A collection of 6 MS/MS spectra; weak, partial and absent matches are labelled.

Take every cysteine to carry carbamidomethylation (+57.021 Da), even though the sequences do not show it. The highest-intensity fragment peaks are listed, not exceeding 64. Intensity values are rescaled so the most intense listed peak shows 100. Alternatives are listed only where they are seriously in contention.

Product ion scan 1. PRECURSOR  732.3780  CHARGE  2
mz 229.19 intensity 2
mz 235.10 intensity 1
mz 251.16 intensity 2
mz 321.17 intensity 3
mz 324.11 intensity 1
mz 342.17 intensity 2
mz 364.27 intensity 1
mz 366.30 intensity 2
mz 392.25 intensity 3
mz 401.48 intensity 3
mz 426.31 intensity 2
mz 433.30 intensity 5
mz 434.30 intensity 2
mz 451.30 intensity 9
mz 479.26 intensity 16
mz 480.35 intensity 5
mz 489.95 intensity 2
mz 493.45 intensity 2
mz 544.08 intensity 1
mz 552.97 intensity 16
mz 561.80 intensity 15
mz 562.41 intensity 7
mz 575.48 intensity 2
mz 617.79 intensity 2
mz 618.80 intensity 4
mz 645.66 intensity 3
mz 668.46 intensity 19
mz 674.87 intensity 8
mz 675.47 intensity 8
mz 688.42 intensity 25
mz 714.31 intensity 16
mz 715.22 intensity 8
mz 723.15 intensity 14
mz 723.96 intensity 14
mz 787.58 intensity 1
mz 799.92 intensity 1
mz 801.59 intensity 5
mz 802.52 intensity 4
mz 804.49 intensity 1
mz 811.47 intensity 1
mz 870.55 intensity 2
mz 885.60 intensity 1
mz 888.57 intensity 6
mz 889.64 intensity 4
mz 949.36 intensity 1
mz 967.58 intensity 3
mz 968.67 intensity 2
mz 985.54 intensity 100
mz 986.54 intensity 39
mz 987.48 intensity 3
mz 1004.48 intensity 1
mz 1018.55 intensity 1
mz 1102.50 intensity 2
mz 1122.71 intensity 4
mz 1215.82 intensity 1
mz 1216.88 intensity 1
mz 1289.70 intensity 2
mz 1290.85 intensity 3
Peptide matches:
1. DLLHPSPEEE(+14.02)KR [medium, 70%]
2. DLLHPSPEE(+14.02)EKR [very low, 10%]
3. something else [very low, 20%]
Species: Homo sapiens; Neutral mass: 1462.741 Da
Interpreted peaks for the leading candidate:
985.54 y8
986.54 y8 iso1
479.26 b4
552.97 y9-H2O++
561.80 y9++
723.15 parent-H2O++
451.30 a4
674.87 y11++
888.57 y7
480.35 b4 iso1
801.59 y6
1122.71 y9
401.48 y6++
967.58 y8-H2O
1289.70 b11
575.48 y4

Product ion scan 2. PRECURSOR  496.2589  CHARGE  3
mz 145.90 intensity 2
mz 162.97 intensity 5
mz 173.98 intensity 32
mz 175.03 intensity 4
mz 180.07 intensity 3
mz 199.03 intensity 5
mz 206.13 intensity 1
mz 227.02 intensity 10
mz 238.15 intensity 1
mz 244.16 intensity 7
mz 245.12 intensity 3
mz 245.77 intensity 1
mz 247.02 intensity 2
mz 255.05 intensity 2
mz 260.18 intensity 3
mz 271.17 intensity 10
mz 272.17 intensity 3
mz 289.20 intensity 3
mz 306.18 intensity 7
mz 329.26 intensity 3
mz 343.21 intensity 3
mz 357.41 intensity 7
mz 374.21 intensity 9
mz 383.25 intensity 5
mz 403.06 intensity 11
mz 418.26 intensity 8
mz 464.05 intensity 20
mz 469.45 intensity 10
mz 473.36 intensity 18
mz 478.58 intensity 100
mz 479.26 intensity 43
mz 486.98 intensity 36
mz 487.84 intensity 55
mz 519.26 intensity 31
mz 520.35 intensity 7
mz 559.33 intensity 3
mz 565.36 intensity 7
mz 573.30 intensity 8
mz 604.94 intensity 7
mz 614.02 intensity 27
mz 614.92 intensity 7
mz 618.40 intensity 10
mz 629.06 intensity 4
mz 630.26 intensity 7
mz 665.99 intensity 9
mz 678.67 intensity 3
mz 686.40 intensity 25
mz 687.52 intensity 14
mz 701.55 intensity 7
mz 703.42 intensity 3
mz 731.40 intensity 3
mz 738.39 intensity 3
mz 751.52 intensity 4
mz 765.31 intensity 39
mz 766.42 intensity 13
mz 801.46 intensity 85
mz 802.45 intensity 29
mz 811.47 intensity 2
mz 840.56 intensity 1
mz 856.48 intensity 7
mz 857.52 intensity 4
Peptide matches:
1. REEEEKAQQVAR(+14.02) [low, 40%]
2. something else [low, 60%]
Neutral mass: 1485.755 Da
Interpreted peaks:
801.46 b6
486.98 y4
802.45 b6 iso1
686.40 y6
687.52 y6 iso1
665.99 y11++
244.16 y4++
260.18 y2

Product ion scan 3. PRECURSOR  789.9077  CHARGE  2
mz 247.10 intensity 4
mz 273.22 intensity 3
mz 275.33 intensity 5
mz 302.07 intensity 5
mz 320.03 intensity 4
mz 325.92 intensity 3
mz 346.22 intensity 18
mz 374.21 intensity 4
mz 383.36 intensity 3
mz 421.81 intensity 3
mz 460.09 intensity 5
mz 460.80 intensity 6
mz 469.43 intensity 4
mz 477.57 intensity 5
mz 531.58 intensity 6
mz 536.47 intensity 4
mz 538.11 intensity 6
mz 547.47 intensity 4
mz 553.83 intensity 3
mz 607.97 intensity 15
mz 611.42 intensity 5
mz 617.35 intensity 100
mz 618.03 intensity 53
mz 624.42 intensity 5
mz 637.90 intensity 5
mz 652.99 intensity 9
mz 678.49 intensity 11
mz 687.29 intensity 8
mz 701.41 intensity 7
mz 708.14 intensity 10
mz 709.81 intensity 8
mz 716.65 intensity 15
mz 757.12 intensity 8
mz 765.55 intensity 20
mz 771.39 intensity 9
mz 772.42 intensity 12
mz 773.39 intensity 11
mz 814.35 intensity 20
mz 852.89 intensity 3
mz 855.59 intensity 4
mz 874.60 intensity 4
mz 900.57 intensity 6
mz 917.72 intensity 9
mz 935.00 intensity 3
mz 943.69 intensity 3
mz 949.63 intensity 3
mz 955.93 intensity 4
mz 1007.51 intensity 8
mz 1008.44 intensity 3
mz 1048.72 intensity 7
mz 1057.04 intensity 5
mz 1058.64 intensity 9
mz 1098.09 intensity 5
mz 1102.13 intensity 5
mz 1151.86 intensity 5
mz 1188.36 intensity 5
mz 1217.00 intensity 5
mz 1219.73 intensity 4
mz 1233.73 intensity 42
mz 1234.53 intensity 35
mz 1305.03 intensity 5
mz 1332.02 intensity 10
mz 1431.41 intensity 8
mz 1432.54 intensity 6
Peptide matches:
1. (+26.02)-TFAPEEISAM(+15.99)VLTK [fairly high, 90%]
Explained intensity: 43%; Species: Homo sapiens; Neutral mass: 1577.801 Da
Interpreted peaks:
617.35 y11++
1233.73 y11
1234.53 y11 iso1
765.55 y7
814.35 b7
346.22 b3
678.49 y6
652.99 y12++
701.41 b6
275.33 b2
383.36 y7++

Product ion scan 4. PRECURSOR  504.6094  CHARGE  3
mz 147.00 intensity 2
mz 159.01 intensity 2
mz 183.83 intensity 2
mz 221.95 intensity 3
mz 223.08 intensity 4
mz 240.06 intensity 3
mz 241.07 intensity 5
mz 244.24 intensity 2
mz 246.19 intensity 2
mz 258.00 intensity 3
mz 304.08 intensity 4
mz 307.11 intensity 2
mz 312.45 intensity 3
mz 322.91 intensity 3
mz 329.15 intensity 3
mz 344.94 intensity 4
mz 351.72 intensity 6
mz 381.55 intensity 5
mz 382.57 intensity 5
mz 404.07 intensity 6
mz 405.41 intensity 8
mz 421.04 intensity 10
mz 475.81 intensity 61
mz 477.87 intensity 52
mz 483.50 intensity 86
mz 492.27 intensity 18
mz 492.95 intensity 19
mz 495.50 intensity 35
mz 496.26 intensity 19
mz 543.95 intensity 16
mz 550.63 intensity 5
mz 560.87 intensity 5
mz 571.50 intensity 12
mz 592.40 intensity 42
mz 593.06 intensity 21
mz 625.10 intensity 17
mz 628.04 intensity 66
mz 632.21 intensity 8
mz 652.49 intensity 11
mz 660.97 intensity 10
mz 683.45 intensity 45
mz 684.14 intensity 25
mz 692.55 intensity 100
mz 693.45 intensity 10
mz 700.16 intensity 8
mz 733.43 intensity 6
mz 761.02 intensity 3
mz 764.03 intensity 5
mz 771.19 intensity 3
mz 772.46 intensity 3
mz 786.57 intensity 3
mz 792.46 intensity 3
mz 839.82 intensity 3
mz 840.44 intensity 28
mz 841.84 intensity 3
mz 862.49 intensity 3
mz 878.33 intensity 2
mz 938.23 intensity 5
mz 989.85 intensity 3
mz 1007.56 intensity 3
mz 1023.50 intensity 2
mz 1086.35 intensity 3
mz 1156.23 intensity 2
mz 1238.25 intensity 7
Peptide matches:
1. KEAPPM(+15.99)E(+14.02)KPEVVK [medium, 80%]
2. something else [very low, 20%]
Neutral mass: 1510.806 Da
Interpreted peaks:
692.55 y12++
628.04 y11++
683.45 b12++
592.40 y10++
495.50 y8++
625.10 b11-H2O++
543.95 y9++
571.50 y5
241.07 b2-NH3
240.06 b2-H2O
329.15 b3
258.00 b2
246.19 y2

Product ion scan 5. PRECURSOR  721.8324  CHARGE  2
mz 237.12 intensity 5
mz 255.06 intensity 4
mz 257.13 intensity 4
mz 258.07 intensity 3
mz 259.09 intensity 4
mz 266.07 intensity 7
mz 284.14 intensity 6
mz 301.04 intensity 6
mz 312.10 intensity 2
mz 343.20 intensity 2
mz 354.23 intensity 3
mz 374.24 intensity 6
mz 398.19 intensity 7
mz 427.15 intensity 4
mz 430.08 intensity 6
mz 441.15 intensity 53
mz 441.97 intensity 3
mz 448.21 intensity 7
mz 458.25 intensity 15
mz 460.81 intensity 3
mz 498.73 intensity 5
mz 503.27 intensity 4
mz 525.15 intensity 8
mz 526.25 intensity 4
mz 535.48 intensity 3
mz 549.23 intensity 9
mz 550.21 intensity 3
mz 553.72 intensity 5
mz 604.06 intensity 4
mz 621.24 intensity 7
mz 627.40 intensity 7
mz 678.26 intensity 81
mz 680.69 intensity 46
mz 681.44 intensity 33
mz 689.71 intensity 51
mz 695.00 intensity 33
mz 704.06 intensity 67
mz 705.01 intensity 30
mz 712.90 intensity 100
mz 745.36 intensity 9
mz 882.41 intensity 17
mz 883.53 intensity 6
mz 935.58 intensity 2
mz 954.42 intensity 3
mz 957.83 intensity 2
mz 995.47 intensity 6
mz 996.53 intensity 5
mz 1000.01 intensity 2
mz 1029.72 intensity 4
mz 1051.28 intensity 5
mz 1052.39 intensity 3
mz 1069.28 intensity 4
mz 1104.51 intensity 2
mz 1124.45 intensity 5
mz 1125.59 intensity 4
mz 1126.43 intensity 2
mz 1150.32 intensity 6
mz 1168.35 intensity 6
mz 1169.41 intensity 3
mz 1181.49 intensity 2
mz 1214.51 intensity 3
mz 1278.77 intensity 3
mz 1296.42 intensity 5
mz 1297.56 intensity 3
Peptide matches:
1. (+42.01)-M(+15.99)EELHNQEVQK [fairly high, 90%]
Explained intensity: 28%; Species: Homo sapiens; Neutral mass: 1441.650 Da
Interpreted peaks:
712.90 parent-H2O++
882.41 y7
745.36 y6
448.21 b3
627.40 y10++
995.47 y8
430.08 b3-H2O
301.04 b2-H2O
374.24 y3
883.53 y7 iso1
1168.35 b9
1124.45 y9
1296.42 b10
996.53 y8 iso1
257.13 y2-H2O
1069.28 b8
503.27 y4
1125.59 y9 iso1
1297.56 b10 iso1
1169.41 b9 iso1

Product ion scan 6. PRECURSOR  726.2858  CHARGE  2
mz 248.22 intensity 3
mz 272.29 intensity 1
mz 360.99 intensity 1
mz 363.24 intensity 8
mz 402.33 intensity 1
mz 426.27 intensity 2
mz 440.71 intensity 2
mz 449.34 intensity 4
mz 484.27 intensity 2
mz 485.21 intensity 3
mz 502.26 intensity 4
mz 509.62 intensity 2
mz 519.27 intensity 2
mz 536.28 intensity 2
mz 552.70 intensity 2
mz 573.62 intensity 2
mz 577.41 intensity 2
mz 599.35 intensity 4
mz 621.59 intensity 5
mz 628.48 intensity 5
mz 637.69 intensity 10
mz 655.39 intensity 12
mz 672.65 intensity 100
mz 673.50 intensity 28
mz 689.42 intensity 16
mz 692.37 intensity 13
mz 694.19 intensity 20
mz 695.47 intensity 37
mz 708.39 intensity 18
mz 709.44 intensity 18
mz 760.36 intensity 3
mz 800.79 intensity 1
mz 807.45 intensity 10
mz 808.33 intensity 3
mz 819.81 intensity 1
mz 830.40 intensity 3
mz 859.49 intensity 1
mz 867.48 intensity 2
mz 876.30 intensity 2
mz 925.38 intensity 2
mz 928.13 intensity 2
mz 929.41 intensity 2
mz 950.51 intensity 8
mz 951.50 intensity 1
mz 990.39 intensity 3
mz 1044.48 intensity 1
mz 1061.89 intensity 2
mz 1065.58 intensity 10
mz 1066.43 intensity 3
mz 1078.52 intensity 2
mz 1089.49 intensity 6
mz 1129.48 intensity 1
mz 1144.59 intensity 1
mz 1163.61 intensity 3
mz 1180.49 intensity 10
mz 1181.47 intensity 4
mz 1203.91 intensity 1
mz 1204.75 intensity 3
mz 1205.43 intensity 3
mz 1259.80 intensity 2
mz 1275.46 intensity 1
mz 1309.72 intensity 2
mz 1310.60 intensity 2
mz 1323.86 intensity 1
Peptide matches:
1. AAEDDE(+14.02)DDDVDTK [fairly high, 90%]
Explained intensity: 26%; Species: Homo sapiens; Neutral mass: 1450.557 Da
Interpreted peaks:
692.37 y6
655.39 y11++
807.45 y7
1065.58 y9
1180.49 y10
363.24 y3
950.51 y8
1089.49 b10
1181.47 y10 iso1
502.26 b5
808.33 y7 iso1
485.21 b5-NH3
1066.43 y9 iso1
248.22 y2
1163.61 y10-NH3
760.36 b7
990.39 b9
1309.72 y11
577.41 y5
1310.60 y11 iso1
951.50 y8 iso1

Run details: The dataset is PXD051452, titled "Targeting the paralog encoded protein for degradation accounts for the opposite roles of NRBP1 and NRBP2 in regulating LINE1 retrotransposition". The sample derives from Homo sapiens. Cleavage enzyme: trypsin. Fragment tolerance: 0.5 m/z.